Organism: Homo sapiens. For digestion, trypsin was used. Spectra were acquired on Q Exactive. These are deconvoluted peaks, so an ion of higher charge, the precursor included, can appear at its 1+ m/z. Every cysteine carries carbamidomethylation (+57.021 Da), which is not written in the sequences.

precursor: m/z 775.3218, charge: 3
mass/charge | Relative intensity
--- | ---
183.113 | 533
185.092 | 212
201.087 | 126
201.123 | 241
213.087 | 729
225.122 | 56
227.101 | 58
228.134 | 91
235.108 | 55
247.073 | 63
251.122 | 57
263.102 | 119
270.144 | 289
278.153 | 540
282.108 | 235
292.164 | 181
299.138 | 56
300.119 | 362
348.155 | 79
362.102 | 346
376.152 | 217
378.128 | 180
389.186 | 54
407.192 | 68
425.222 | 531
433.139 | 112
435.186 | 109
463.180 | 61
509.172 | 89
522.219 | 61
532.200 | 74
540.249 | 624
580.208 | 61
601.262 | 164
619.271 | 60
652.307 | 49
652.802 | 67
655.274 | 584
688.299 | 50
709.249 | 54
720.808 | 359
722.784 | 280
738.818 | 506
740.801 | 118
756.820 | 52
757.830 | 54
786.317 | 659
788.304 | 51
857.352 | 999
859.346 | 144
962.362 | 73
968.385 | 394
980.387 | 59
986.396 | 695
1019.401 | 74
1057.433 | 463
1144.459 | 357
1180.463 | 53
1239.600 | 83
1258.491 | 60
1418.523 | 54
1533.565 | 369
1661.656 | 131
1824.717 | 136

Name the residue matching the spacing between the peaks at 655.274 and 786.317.
The gap amounts to 131.043; the matching residue is methionine (M) at residue mass 131.040.

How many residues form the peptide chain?
A total of 20 residues.

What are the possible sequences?
ISSPDYKDCNSAEAMDDFMK (0.99)

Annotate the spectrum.
183.113  b2-H2O
185.092  int(SP)
201.087  int(AE)
201.123  b2
213.087  int(PD)
235.108  int(DF-CO)
247.073  int(MD)
263.102  int(DF)
270.144  b3-H2O
278.153  y2
282.108  int(SPD-H2O)
292.164  int(YK)
300.119  int(SPD)
362.102  int(MDD)
376.152  int(PDY)
378.128  int(DDF)
407.192  int(DYK)
425.222  y3
433.139  int(AMDD)
463.180  int(SPDY)
509.172  int(MDDF)
522.219  int(DYKD)
540.249  y4
619.271  int(PDYKD)
655.274  y5
786.317  y6
857.352  y7
968.385  y8-H2O
986.396  y8
1057.433  y9
1144.459  y10
1533.565  y13
1661.656  y14
1824.717  y15

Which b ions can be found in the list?
b2.

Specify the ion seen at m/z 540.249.
The m/z 540.249 peak is y4, meaning the last 4 residues (DFMK), charge 1+.

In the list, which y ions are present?
y2, y3, y4, y5, y6, y7, y8, y9, y10, y13, y14 and y15.